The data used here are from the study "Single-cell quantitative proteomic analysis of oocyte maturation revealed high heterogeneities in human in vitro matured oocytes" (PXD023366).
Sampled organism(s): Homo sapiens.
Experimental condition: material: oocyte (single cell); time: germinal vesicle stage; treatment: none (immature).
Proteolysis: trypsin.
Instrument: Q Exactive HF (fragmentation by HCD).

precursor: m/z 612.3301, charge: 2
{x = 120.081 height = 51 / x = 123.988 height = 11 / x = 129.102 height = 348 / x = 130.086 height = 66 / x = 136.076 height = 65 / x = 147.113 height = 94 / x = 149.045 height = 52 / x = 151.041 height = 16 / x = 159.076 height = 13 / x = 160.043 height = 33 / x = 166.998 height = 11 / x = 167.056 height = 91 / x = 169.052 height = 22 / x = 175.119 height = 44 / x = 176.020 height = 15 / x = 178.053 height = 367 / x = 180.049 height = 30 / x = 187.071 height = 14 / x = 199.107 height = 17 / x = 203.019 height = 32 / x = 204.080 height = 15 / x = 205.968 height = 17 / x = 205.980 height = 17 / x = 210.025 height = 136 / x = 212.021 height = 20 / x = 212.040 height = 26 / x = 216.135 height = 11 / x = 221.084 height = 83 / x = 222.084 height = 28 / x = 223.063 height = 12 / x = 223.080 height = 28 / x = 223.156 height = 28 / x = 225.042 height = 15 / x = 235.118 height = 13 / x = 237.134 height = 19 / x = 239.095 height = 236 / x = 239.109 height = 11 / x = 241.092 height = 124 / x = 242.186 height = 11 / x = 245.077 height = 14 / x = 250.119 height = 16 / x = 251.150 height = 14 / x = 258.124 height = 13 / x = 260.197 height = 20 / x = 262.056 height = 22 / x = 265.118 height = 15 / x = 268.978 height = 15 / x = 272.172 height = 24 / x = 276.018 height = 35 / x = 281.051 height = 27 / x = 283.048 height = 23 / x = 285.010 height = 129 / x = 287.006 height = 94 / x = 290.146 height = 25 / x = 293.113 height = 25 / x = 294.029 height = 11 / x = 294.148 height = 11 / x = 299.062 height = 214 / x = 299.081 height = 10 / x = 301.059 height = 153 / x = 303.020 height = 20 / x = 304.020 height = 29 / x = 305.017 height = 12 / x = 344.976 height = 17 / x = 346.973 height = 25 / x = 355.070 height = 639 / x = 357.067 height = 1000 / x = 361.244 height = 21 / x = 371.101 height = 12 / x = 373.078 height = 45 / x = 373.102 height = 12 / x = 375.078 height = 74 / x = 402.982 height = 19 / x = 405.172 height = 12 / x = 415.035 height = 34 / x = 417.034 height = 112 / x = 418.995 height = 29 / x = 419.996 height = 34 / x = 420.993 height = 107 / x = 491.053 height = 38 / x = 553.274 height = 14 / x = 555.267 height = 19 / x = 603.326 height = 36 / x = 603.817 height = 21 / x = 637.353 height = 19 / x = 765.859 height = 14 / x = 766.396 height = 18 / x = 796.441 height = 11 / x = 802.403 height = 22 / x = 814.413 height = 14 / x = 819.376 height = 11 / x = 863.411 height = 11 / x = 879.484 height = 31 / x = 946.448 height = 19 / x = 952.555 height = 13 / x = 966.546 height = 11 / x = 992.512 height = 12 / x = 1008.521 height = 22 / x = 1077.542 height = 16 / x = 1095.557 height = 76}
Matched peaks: 147.113 = y1 +K, 260.197 = y2 +L, 361.244 = y3 +T, 637.353 = y5 +FE, 766.396 = y6 +E, 879.484 = y7 +L, 1008.521 = y8 +E, 1095.557 = y9 +S, 216.135 = b2 +KS, 863.411 = b7, 1077.542 = b9 +TL, 129.102 = y1-H2O, 130.086 = y1-NH3, 242.186 = y2-H2O, 199.107 = b2-NH3, 946.448 = b8-H2O, 603.326 = precursor-H2O++, 603.817 = precursor-NH3++, 120.081 = Imm-F
Top candidate: KSELEFETLK
Certainty: very likely, 90%
Could also be: nothing close
Chemical formula: C55H90N12O19; Calculated mass: 1222.6445 Da; Error: +0.9 ppm; Bond coverage: 8 of 9; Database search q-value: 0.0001; Taxon: Homo sapiens; Precursor neutral mass: 1222.646 Da; Residues whose order the peaks leave open: F6-E7